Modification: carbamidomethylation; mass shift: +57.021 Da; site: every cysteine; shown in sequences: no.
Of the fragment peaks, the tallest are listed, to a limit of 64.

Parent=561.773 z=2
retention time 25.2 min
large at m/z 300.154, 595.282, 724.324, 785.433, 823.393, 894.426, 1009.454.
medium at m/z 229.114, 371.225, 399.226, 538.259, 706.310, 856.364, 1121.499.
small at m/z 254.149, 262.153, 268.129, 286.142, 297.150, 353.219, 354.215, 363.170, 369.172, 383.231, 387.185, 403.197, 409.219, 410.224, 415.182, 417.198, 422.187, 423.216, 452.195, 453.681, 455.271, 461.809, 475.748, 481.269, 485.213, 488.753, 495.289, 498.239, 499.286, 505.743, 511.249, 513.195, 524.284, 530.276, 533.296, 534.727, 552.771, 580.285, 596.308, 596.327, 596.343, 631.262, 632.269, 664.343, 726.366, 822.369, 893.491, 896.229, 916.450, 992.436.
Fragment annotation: {"y(2) +SR": 262.153, "y(3) +F": 409.219, "y(4) +E": 538.259, "y(5) +G": 595.282, "y(6) +E": 724.324, "y(7) +V": 823.393, "y(8) +A": 894.426, "y(9) +D": 1009.454, "b(2) +ID": 229.114, "b(3) +A": 300.154, "b(4) +V": 399.226, "y(6)-H2O": 706.310, "y(7)-H2O++": 403.197, "y(9)-NH3": 992.436, "a(4)": 371.225, "precursor-H2O++": 552.771, "int(DAV)": 286.142, "int(DAVE)": 415.182}
Rank 1: IDAVEGEFSR (prob. 99%)
Modified residues: none
Elemental formula: C48H75N13O18
Theoretical neutral mass: 1121.5353 Da
Share of listed intensity explained: 69%
Bond coverage: 8 of 9
From protein: HATPase superfamily protein (CCNA_01083, A0A0H3C7A1)
Organism: Caulobacter vibrioides
Cleavage: one end was not made by the enzyme
Residues the ladder does not order: S9-R10

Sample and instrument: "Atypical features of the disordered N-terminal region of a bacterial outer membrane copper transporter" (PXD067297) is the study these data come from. The specimen is from Caulobacter vibrioides NA1000. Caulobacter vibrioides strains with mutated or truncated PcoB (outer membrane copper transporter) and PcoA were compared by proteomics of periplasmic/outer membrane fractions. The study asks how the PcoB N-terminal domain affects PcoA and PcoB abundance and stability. Conditions of this sample: strain: NA1000; medium: PYE. Proteolysis was carried out with trypsin. Instrument = timsTOF Pro.